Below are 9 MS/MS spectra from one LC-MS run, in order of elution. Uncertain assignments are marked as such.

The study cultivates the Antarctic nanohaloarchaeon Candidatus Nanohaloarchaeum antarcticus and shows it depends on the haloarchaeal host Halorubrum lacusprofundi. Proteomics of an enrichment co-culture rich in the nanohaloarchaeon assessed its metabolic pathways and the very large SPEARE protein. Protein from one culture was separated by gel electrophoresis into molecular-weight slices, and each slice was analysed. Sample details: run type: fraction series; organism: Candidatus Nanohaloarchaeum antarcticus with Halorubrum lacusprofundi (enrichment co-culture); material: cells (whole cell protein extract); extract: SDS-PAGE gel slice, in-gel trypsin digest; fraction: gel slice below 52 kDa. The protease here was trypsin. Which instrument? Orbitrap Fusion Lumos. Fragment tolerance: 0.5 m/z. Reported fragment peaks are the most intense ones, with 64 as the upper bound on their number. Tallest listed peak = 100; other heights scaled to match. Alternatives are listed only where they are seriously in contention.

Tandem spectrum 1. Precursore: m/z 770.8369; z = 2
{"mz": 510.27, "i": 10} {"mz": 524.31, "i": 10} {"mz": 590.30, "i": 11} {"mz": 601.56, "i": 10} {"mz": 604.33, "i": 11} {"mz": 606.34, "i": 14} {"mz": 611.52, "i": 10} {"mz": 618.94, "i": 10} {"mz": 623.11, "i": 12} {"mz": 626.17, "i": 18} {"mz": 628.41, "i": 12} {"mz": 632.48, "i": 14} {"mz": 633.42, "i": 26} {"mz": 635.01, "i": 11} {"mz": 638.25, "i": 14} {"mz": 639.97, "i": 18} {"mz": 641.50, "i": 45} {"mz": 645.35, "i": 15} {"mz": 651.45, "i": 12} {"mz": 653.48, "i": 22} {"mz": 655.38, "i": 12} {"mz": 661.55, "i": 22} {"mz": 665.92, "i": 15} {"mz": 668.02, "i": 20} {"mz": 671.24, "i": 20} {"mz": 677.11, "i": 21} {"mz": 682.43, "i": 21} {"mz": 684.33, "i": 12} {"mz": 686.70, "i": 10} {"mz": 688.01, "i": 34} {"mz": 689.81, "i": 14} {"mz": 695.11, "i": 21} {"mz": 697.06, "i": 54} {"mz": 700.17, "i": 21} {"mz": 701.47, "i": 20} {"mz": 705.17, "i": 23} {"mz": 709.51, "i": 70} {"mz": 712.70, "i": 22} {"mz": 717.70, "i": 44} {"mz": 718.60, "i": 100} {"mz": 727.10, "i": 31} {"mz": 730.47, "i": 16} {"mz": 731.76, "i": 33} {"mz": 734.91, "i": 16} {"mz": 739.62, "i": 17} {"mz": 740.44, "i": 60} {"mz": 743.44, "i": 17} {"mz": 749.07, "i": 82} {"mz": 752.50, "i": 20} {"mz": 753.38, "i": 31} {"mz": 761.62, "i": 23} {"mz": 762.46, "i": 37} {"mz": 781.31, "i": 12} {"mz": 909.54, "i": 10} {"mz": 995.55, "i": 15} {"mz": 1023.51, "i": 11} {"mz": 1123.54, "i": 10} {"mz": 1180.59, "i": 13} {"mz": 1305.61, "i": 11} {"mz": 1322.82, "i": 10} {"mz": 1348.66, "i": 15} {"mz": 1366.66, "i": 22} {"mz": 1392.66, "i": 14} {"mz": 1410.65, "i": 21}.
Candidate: unassigned
Observed mass: 1539.659 Da

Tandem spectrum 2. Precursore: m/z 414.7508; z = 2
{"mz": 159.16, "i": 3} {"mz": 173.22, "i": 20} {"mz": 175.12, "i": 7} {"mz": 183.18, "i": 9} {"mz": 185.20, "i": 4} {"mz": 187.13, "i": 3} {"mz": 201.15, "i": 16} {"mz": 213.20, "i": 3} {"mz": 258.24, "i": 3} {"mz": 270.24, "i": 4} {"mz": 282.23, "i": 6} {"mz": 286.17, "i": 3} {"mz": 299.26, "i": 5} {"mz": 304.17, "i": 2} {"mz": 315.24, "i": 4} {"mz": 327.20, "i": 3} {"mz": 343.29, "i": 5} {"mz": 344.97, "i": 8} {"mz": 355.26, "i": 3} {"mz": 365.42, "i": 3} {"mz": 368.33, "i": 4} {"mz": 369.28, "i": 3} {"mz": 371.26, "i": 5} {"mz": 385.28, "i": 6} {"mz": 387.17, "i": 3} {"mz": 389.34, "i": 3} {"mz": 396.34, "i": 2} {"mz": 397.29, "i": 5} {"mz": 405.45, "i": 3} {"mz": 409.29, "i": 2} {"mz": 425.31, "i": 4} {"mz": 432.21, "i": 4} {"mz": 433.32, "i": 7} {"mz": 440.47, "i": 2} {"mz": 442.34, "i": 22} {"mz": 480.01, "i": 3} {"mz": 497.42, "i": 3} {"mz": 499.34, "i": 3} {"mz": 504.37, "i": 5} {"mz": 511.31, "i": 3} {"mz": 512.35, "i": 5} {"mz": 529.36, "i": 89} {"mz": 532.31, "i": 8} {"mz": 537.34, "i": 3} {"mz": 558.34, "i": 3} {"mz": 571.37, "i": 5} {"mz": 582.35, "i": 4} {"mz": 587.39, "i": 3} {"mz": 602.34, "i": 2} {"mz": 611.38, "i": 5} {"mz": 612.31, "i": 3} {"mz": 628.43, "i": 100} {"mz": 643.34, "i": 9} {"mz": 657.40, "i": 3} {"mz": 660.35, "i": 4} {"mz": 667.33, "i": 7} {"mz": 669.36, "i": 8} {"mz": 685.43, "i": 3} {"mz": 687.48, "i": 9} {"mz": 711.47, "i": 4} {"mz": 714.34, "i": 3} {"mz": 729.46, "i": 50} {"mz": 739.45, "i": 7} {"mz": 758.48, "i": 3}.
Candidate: VTVSGPIR
Confidence: confident
Modifications: none; Matched intensity: 65%; Bond coverage: 6 of 7; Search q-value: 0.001; Observed mass: 827.487 Da
Assigned peaks: 173.22 a2+; 175.12 y1+; 183.18 b2-H2O+; 201.15 b2+; 270.24 y2-H2O+; 282.23 b3-H2O+; 385.28 y3+; 387.17 b4+; 425.31 y4-NH3+; 442.34 y4+; 511.31 y5-H2O+; 512.35 y5-NH3+; 529.36 y5+; 611.38 y6-NH3+; 612.31 y6-NH3+ M+1; 628.43 y6+; 711.47 y7-H2O+; 729.46 y7+

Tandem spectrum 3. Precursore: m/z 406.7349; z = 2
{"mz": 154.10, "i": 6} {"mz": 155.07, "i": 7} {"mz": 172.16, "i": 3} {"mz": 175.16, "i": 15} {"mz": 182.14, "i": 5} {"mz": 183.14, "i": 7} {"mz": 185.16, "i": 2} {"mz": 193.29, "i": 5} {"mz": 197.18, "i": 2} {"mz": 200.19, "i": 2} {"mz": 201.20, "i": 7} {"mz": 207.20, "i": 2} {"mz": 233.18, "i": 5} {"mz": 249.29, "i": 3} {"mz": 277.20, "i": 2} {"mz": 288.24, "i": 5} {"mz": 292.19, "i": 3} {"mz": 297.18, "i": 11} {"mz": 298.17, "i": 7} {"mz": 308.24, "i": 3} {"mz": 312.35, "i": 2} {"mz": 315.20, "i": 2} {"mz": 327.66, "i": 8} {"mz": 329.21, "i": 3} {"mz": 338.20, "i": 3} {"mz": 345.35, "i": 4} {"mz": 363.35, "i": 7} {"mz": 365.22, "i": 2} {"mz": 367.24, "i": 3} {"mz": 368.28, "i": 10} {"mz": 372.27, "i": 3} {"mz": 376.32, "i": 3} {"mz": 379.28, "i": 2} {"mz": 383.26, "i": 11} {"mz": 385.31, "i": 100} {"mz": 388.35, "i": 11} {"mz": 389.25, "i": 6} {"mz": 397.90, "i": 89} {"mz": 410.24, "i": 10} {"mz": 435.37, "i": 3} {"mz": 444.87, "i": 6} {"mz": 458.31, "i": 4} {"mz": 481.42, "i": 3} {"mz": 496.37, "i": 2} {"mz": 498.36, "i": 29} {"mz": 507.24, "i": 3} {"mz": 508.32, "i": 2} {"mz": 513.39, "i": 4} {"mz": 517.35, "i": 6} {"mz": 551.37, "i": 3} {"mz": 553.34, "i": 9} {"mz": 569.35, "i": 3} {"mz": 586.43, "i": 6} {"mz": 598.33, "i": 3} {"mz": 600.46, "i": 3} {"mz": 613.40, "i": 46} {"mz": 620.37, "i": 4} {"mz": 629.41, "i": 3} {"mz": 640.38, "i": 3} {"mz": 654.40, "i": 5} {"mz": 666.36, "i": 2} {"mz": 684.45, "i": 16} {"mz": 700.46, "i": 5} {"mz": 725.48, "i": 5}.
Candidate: QADIPLR
Confidence: probable
Modifications: none; Matched intensity: 64%; Bond coverage: 6 of 6; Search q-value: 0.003; Observed mass: 811.455 Da
Assigned peaks: 172.16 a2+; 175.16 y1+; 182.14 b2-H2O+; 183.14 b2-NH3+; 200.19 b2+; 288.24 y2+; 297.18 b3-H2O+; 315.20 b3+; 367.24 y3-H2O+; 368.28 y3-NH3+; 385.31 y3+; 397.90 precursor-H2O++; 410.24 b4-H2O+; 498.36 y4+; 507.24 b5-H2O+; 613.40 y5+; 620.37 b6-H2O+; 684.45 y6+

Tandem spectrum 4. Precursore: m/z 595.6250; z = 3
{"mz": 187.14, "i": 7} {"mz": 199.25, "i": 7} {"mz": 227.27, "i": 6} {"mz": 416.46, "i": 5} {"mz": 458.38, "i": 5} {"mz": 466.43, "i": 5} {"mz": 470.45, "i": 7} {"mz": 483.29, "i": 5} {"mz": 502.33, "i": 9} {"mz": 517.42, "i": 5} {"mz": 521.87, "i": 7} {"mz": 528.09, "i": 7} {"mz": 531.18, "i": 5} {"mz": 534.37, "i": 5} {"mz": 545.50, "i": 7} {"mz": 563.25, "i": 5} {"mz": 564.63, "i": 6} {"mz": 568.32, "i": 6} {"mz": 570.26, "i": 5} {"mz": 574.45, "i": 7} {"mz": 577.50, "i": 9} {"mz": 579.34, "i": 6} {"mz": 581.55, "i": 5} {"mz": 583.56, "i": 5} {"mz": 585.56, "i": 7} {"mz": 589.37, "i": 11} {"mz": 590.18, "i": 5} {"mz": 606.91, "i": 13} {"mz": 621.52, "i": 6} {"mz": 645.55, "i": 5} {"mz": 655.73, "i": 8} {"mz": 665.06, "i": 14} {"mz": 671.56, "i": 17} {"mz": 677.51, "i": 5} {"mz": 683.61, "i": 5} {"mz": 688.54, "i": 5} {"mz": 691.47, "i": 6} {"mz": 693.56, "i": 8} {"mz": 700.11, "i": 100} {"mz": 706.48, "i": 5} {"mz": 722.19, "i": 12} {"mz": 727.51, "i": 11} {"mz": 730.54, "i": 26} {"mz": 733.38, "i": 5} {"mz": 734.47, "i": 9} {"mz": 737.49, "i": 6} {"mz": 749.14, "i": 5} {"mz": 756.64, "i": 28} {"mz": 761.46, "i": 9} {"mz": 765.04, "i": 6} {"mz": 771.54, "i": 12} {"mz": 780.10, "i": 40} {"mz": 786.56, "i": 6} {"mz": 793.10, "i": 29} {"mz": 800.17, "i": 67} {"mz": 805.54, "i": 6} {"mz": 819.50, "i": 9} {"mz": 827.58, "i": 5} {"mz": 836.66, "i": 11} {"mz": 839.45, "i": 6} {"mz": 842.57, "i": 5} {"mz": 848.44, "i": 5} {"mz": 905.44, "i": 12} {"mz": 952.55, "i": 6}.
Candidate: GESLGEC[Carbamidomethyl]LGREPEPVR
Confidence: probable
Modifications: carbamidomethylation on C7; Matched intensity: 36%; Bond coverage: 6 of 15; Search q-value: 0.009; Observed mass: 1783.853 Da
Assigned peaks: 187.14 b2+; 470.45 y8++; 483.29 y4-NH3+; 579.34 y5-H2O+; 606.91 y10++; 671.56 y11++; 700.11 y12++; 733.38 b7+; 756.64 y13++ or b14++; 800.17 y14++

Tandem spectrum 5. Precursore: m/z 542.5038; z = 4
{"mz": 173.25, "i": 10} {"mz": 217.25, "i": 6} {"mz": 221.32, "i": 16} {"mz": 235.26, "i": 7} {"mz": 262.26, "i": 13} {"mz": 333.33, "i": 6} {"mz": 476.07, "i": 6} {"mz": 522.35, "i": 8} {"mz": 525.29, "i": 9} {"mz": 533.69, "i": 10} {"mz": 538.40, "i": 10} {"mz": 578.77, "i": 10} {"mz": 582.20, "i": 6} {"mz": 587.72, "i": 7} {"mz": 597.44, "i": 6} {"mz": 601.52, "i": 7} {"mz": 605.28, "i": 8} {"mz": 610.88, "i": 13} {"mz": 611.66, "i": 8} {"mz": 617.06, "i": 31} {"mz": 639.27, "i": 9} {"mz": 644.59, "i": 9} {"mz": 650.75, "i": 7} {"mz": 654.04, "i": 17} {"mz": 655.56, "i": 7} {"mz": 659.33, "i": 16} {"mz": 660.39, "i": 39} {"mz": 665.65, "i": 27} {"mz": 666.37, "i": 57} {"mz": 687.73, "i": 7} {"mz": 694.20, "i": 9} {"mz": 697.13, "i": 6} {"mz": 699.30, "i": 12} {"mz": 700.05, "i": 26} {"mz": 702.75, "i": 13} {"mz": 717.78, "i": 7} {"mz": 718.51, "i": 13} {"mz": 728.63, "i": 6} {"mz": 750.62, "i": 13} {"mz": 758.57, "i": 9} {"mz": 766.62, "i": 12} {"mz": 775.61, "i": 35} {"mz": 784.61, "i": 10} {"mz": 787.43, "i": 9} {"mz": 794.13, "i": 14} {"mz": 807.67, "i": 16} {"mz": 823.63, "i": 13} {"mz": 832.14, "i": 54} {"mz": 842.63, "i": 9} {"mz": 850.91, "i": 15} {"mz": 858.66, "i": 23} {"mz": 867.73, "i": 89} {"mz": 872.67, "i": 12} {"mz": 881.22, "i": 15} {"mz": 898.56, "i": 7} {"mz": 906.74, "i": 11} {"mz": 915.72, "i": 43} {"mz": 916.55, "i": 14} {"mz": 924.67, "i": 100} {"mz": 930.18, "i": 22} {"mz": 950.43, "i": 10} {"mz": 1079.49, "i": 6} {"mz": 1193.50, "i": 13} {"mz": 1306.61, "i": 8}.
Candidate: no confident match
Observed mass: 2165.986 Da

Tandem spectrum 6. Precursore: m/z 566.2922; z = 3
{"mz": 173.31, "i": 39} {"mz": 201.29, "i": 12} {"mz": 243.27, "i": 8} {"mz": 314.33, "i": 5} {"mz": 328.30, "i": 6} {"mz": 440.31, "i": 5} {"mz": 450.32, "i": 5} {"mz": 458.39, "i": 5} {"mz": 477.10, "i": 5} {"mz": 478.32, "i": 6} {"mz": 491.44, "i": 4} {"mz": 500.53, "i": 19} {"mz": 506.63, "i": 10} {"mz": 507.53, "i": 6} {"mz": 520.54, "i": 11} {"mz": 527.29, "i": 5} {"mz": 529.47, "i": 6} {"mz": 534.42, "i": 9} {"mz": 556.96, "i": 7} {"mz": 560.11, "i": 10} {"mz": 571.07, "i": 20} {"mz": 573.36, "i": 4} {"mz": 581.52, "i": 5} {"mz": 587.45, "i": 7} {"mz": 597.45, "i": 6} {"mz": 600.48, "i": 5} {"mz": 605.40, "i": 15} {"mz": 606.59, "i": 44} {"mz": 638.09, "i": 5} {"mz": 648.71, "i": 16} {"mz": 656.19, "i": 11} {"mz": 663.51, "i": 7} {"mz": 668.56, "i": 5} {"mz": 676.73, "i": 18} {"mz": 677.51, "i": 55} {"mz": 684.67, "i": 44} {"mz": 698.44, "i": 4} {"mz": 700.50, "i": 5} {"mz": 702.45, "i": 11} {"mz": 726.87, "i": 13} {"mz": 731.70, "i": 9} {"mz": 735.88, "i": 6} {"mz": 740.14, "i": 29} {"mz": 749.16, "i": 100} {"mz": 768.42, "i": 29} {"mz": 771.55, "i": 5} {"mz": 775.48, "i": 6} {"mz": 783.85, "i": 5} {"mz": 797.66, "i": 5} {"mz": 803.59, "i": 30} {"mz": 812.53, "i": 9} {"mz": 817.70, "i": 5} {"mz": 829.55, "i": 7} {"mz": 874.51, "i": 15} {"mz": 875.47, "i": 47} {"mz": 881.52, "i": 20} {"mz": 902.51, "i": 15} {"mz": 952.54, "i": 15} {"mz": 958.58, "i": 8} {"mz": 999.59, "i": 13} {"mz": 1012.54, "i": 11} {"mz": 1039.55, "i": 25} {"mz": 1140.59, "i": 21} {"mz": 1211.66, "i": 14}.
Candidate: SIEGVATSALYAAC[Carbamidomethyl]RK
Confidence: probable
Modifications: carbamidomethylation on C14; Matched intensity: 50%; Bond coverage: 11 of 15; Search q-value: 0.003; Observed mass: 1695.855 Da
Assigned peaks: 173.31 a2+; 201.29 b2+; 520.54 y9++; 534.42 y4+; 571.07 y10++; 573.36 b12-H2O++; 597.45 y11-H2O++; 605.40 y5+; 606.59 y11++; 656.19 y12++; 684.67 y13++; 740.14 y14-H2O++; 749.16 y14++; 768.42 y6+; 881.52 y7+; 952.54 y8+; 1039.55 y9+; 1140.59 y10+; 1211.66 y11+

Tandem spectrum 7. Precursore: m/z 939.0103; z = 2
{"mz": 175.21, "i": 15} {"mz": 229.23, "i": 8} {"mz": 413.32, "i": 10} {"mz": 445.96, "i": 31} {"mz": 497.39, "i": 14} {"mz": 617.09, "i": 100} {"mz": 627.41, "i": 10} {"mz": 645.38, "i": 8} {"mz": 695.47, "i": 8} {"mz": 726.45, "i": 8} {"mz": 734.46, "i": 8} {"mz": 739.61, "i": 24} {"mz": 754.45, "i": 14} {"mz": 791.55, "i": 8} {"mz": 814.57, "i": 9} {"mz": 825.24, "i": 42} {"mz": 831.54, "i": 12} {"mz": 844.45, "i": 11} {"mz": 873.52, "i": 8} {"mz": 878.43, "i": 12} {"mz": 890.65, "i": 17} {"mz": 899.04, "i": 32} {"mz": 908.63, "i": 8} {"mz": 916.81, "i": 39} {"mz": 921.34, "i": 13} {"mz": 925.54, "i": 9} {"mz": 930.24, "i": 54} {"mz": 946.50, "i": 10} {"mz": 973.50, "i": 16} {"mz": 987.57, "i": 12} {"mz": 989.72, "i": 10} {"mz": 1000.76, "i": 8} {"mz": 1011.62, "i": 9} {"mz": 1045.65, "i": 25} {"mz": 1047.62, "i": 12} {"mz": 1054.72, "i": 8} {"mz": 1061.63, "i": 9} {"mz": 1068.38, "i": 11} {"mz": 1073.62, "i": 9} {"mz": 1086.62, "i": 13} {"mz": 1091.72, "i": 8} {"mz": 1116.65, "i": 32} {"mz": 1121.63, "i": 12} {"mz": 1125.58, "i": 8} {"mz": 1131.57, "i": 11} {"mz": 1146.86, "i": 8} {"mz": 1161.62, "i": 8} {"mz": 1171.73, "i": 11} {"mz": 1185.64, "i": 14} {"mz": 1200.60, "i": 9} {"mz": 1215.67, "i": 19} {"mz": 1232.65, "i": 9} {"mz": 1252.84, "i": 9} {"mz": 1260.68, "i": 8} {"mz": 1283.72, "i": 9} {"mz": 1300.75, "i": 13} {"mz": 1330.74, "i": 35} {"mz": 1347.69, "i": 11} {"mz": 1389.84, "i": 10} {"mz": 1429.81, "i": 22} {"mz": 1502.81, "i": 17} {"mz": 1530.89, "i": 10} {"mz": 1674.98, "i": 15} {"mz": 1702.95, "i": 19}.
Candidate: VETTVDVAGDRFVLTVR
Confidence: confident
Modifications: none; Matched intensity: 54%; Bond coverage: 8 of 16; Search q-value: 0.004; Observed mass: 1876.006 Da
Assigned peaks: 175.21 y1+; 229.23 b2+; 413.32 b4-H2O+; 617.09 y11++; 627.41 b6-H2O+; 645.38 b6+; 695.47 b13++; 726.45 b7-H2O+; 734.46 y6+; 825.24 y15++; 844.45 a9+; 873.52 y7-NH3+; 890.65 y7+; 930.24 precursor-H2O++; 987.57 b10+; 1045.65 y9-NH3+; 1116.65 y10-NH3+; 1125.58 b11-H2O+; 1215.67 y11-NH3+; 1232.65 y11+; 1330.74 y12-NH3+; 1347.69 y12+; 1389.84 b13+; 1429.81 y13-NH3+; 1502.81 b14+; 1530.89 y14-NH3+; 1674.98 a16+; 1702.95 b16+

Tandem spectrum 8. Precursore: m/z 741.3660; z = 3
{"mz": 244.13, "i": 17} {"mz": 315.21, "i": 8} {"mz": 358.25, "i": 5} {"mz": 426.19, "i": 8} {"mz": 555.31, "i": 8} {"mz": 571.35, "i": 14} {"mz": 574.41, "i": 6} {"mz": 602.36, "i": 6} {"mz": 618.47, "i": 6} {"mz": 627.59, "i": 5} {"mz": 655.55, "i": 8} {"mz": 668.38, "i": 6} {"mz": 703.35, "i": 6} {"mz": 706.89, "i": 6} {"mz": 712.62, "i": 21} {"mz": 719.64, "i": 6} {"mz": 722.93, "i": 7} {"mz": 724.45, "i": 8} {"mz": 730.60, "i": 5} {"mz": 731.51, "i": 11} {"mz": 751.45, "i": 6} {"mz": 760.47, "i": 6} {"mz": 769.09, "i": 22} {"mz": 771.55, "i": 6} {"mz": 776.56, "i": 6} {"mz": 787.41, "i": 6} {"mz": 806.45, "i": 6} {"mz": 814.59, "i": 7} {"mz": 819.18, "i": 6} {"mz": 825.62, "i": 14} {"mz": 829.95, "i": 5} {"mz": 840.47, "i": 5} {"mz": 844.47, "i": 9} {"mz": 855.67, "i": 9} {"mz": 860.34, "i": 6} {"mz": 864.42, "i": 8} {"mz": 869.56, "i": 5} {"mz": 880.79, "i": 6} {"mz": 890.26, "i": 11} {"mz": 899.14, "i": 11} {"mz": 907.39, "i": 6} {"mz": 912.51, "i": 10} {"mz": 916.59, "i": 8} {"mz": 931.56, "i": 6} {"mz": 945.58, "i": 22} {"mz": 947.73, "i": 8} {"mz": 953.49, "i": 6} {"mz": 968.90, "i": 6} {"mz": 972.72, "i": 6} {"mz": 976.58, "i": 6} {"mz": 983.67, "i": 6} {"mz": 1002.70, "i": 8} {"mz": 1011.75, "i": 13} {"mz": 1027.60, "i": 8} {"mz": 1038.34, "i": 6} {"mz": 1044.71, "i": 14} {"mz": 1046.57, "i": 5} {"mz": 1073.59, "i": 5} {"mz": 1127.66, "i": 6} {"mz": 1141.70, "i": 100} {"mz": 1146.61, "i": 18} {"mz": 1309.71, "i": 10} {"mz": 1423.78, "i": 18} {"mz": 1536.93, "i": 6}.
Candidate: EAGADELINYTEENLKDAVK
Confidence: confident
Modifications: none; Matched intensity: 31%; Bond coverage: 11 of 19; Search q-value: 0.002; Observed mass: 2221.076 Da
Assigned peaks: 426.19 b5-H2O+; 555.31 b6-H2O+; 668.38 b7-H2O+; 712.62 y12++; 769.09 y13++; 787.41 y7+; 825.62 y14++; 890.26 y15++; 916.59 y8+; 947.73 y16++; 953.49 b17++; 1002.70 y18-H2O++; 1011.75 y18++; 1027.60 y9-H2O+; 1146.61 y10+; 1309.71 y11+; 1423.78 y12+; 1536.93 y13+

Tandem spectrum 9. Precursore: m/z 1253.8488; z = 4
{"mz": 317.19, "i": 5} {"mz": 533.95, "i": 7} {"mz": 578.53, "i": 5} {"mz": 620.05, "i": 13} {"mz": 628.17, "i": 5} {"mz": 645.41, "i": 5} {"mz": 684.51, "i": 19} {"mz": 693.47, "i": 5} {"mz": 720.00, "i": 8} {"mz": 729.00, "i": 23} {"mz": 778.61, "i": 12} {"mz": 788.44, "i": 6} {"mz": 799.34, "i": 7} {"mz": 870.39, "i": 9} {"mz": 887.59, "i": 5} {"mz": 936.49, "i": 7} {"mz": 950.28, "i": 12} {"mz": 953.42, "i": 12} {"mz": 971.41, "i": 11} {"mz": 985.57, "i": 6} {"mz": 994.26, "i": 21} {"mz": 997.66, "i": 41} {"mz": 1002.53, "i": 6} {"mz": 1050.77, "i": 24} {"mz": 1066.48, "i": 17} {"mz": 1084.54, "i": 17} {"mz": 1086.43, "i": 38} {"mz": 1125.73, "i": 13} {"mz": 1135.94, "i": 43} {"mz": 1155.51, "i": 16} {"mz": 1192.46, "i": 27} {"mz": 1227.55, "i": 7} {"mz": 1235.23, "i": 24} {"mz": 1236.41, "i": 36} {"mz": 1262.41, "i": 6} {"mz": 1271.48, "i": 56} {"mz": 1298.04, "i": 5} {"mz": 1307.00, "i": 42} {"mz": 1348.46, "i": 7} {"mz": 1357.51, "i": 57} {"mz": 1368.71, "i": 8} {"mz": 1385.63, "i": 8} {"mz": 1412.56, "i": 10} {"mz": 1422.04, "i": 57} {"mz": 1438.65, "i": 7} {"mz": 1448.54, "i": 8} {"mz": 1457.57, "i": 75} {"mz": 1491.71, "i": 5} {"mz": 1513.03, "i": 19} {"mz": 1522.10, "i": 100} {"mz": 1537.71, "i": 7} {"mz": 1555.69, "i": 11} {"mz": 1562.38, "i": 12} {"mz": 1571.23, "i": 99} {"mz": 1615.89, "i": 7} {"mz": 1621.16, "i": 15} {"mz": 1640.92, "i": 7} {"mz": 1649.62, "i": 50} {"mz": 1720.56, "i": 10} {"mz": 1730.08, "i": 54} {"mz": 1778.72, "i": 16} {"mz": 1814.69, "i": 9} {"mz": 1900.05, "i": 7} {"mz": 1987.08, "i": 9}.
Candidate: unknown
Observed mass: 5011.366 Da